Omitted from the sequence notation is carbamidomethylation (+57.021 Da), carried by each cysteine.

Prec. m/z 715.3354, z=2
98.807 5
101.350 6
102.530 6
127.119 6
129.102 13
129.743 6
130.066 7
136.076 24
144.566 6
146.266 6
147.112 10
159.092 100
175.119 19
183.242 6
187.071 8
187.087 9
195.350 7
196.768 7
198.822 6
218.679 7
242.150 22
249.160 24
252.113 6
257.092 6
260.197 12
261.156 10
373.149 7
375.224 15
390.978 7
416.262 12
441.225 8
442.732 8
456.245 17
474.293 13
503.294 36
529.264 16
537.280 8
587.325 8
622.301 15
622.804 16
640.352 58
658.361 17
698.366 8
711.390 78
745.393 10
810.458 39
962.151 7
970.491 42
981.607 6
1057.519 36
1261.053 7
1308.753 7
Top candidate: GEWSCVAHSQLR
Estimated probability: 0.99
Intensity explained: 60%
Bonds covered: 9 of 11
Protein match: Fibronectin (fn1b, A0A8C4NUH6)
Position in protein: 490-501
Species: Dicentrarchus labrax
Observed mass: 1428.656 Da
Residues the ladder does not order: G1-E2, Q10-L11
Peaks accounted for: y1 = 175.119; y3 = 416.262; y4 = 503.294; y5 = 640.352; y6 = 711.390; y7 = 810.458; y8 = 970.491; y9 = 1057.519; y9++ = 529.264; y10++ = 622.301; b2 = 187.071; b3 = 373.149; QL internal = 242.150; imm(W) = 159.092; y10++ isotope = 622.804

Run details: The sample under study is from Dicentrarchus labrax. Protease: trypsin. The mass spectrometer was Q Exactive.